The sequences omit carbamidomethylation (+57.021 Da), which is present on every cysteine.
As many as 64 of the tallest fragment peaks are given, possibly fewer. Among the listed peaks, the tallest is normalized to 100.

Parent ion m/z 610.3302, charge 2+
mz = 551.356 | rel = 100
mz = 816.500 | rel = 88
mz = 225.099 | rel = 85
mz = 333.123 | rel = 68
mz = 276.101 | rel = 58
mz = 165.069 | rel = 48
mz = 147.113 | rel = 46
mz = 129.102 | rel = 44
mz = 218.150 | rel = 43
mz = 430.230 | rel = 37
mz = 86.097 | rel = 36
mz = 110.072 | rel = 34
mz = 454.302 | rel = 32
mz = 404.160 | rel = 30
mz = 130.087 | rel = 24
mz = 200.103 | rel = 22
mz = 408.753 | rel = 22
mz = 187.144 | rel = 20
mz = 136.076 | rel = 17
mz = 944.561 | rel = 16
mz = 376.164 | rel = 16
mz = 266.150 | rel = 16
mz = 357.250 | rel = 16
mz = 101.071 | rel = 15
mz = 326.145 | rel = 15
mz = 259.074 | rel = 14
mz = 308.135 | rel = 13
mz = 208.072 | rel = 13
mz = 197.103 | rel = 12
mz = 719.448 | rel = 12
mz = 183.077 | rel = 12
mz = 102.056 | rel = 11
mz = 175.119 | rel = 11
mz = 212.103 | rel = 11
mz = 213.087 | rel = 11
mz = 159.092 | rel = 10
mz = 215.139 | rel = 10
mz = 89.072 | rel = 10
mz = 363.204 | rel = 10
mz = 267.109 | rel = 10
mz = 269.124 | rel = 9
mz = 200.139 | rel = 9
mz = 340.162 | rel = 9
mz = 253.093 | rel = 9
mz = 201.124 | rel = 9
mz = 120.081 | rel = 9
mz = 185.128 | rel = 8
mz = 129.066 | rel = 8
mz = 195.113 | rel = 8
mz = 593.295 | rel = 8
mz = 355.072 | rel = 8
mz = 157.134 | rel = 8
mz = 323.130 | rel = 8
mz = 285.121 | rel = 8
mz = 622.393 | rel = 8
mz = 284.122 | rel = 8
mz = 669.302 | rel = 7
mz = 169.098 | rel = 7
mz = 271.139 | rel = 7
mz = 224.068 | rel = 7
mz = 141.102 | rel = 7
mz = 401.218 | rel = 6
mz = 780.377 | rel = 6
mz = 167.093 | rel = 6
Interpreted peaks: 147.113 [y1], 357.250 [y3], 454.302 [y4], 551.356 [y5], 622.393 [y6], 719.448 [y7], 816.500 [y8], 408.753 [y8^2], 944.561 [y10], 276.101 [b2], 333.123 [b3], 404.160 [b4], 669.302 [b7], 129.102 [y1-H2O], 130.087 [y1-NH3], 212.103 [b2-CH4SO], 259.074 [b2-NH3], 269.124 [b3-CH4SO], 340.162 [b4-CH4SO], 376.164 [a4], 129.066 [int. GA], 141.102 [int. AP-CO], 169.098 [int. AP], 195.113 [int. PP], 266.150 [int. APP], 363.204 [int. PPAP], 86.097 [imm. L/I], 101.071 [imm. Q]
Candidate: M[Oxidation]QGAPPAPPPLK (99%)
Bonds covered: 9 of 11; Protein match: Uncharacterized protein (C08F8.9, Q7YX96); Protein positions: 1-12; Species: Caenorhabditis elegans; Observed mass: 1218.646 Da; Stretches of unproven order: M1-Q2, P10-L11

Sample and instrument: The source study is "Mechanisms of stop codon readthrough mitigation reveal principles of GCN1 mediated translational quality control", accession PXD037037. The study's record names Caenorhabditis elegans and Homo sapiens. Digestion of the proteins employed trypsin. MS instrument: Q Exactive HF | fragmentation: HCD.